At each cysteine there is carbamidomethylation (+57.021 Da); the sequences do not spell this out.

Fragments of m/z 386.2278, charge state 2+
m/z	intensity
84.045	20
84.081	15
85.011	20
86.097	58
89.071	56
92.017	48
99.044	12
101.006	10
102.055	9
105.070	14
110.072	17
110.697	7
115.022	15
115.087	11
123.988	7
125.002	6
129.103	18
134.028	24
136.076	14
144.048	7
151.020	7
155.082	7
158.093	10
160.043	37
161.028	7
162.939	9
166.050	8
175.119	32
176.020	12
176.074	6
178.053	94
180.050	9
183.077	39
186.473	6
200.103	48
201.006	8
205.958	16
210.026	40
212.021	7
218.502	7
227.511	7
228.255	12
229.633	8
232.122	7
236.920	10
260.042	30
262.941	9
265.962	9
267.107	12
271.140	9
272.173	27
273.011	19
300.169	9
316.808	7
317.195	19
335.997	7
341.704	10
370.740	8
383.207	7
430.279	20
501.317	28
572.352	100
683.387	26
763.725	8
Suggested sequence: AQAALAAR, confident, 99%
Mods: none
Chemical formula: C32H58N12O10
Monoisotopic mass: 770.4399 Da
Intensity explained: 35%
Observed mass: 770.441 Da
Stretches of unproven order: A1-Q2
Labelled peaks:
84.045	20	Imm-Q-NH3
84.081	15	none
85.011	20	none
86.097	58	Imm-L/I
89.071	56	none
92.017	48	none
99.044	12	none
101.006	10	none
102.055	9	none
105.070	14	none
110.072	17	none
110.697	7	none
115.022	15	none
115.087	11	none
123.988	7	none
125.002	6	none
129.103	18	none
134.028	24	none
136.076	14	none
144.048	7	none
151.020	7	none
155.082	7	none
158.093	10	y(1)-NH3
160.043	37	none
161.028	7	none
162.939	9	none
166.050	8	none
175.119	32	y(1)
176.020	12	none
176.074	6	none
178.053	94	none
180.050	9	none
183.077	39	b(2)-NH3
186.473	6	none
200.103	48	b(2)
201.006	8	none
205.958	16	none
210.026	40	none
212.021	7	none
218.502	7	none
227.511	7	none
228.255	12	none
229.633	8	none
232.122	7	none
236.920	10	none
260.042	30	none
262.941	9	none
265.962	9	none
267.107	12	none
271.140	9	b(3)
272.173	27	none
273.011	19	none
300.169	9	y(3)-NH3
316.808	7	none
317.195	19	y(3)
335.997	7	none
341.704	10	none
370.740	8	none
383.207	7	none
430.279	20	y(4)
501.317	28	y(5)
572.352	100	y(6)
683.387	26	y(7)-NH3
763.725	8	none

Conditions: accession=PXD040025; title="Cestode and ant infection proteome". The sample is from Temnothorax nylanderi. Peptides were produced with trypsin as the protease. Recorded with HCD fragmentation (instrument: Q Exactive HF).